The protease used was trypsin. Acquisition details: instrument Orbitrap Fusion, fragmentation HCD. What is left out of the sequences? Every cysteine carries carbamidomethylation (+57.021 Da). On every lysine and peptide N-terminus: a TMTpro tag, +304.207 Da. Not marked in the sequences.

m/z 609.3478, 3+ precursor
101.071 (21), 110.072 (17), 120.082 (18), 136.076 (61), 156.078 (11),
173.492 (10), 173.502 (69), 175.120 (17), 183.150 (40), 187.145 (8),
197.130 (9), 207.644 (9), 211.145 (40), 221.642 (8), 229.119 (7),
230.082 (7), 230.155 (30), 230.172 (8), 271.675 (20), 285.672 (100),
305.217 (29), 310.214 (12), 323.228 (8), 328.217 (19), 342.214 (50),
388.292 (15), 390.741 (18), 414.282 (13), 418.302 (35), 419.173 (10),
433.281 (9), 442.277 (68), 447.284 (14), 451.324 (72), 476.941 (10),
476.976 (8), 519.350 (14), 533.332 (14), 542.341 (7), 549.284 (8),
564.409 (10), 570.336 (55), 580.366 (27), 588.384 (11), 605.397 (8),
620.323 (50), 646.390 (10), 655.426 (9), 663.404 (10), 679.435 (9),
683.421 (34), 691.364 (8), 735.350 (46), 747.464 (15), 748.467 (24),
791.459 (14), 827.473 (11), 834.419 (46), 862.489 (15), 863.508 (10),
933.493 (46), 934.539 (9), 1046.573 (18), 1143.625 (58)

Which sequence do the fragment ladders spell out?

The precursor m/z of 609.3478 at charge 3+ translates to a neutral mass of 1825.022 Da.

Beginning at water plus a proton (19.018), read the y ions from the C-terminus:
y1 175.120: +156.102 = R
y? 549.284: +374.164 = an unassigned stretch
y? 620.323: +71.039 = A
y? 735.350: +115.027 = D
y? 834.419: +99.069 = V
y? 933.493: +99.074 = V
y? 1046.573: +113.080 = L/I
y? 1143.625: +97.052 = P
Mass difference, last y ion to MH+: 682.40 = an unassigned stretch

b series | from N-terminus | start H+ (1.007):
b1 442.277: +441.270 = H with the terminal +304.21
b2 570.336: +128.059 = Q
b3 683.421: +113.085 = L/I

From these steps alone: HQLPLVVDA{374.164}R. Mass does not tell L from I, so L stands for either.

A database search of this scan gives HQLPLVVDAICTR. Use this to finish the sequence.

Gap 374.164 -> IC(cam)T (374.162)
Whole peptide: calculated 1825.020 Da, measured 1825.022.

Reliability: 0.99
Interpreted peaks: b2^2+ at 285.67; b1 at 442.28; y10 at 1143.63; b2 at 570.34; y5 at 620.32; b3^2+ at 342.21; y7 at 834.42; y8 at 933.49; y6 at 735.35; internal-LP-CO at 183.15; internal-LP at 211.15; b3 at 683.42; intact tag at 305.22; imm(Q) at 101.07; b4^2+ at 390.74; y9 at 1046.57; y1 at 175.12; imm(H) at 110.07; b5^2+ at 447.28; a1 at 414.28; internal-PLV at 310.21; y3-NH3 at 419.17; a3 at 655.43; y4 at 549.28; b1^2+ at 221.64; a2 at 542.34